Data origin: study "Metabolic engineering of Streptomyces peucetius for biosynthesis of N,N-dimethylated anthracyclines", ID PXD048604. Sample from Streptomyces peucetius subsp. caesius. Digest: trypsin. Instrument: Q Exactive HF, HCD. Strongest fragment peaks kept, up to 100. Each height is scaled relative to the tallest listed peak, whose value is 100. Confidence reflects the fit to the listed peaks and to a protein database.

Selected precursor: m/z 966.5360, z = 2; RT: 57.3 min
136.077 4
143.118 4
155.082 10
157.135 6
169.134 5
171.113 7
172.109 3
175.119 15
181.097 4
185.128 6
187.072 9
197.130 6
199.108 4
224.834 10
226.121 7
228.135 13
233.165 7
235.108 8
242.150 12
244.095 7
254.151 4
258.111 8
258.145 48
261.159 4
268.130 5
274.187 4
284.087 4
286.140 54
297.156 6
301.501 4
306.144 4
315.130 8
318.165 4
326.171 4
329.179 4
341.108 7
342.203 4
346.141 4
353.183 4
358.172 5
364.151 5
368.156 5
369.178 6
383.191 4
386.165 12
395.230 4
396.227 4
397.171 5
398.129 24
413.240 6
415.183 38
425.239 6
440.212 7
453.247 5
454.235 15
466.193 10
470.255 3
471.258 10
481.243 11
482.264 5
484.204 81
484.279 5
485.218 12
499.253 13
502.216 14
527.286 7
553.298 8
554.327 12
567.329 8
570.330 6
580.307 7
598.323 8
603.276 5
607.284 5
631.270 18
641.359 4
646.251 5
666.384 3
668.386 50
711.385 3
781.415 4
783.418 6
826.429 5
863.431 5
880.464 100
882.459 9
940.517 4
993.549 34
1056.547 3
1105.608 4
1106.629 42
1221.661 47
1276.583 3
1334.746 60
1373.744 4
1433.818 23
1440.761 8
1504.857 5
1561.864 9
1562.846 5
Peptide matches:
#1 LAGEGAVLDLLPDTGHVVR - very high, 99%
Chemical formula: C85H142N24O27; Calculated monoisotopic mass: 1931.0476 Da; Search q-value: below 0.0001; Measured neutral mass: 1931.057 Da
Peak labels:
ion	m/z
y1	175.12
y2	274.19
y5	567.33
y6	668.39
y7	783.42
y8	880.46
y9	993.55
y10	1106.63
y11	1221.66
y12	1334.75
y13	1433.82
y14	1504.86
y15	1561.86
b2	185.13
b3	242.15
b6	499.25
b7	598.32
b9	826.43
y8-NH3	863.43
b4-H2O	353.18
b6-H2O	481.24
b7-H2O	580.31
a2	157.14
a6	471.26
internal AV-CO	143.12
internal AV	171.11
internal GE	187.07
internal GAV	228.14
internal GEG	244.10
internal AGE	258.11
internal AGEG	315.13
internal LPD	326.17
internal LDL	342.20
internal PDTGHV	607.28